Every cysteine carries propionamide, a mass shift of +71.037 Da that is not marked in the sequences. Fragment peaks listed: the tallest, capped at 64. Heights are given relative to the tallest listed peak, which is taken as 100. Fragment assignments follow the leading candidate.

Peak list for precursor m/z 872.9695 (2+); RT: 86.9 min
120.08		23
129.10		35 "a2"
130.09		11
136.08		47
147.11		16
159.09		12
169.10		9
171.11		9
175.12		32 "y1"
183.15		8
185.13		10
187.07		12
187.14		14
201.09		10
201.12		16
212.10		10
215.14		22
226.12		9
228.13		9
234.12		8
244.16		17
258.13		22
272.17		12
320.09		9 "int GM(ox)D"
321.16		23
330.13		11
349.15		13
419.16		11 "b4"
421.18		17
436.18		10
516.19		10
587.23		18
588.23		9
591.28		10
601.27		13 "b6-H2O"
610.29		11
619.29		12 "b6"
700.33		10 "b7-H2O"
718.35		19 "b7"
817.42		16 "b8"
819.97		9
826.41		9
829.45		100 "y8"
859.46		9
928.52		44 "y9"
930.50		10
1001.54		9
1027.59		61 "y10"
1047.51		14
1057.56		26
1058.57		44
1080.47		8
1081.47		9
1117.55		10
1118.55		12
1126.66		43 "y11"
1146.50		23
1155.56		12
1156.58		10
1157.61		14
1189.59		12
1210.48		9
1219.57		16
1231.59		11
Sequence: VGM(ox)DSLVVVPISQASAR
Posterior probability: 90%
Chemical formula: C74H129N21O25S
Monoisotopic mass: 1743.9189 Da
Bonds covered: 6 of 16
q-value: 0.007
Protein: RNA helicase (PANT1444_LOCUS8787, A0A7S0HJ47)
Protein positions: 352-368
Observed mass: 1743.924 Da

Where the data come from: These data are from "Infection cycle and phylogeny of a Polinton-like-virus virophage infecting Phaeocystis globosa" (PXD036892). The sample: method: Q Exactive HF. enzyme=trypsin. The fragments were produced by HCD.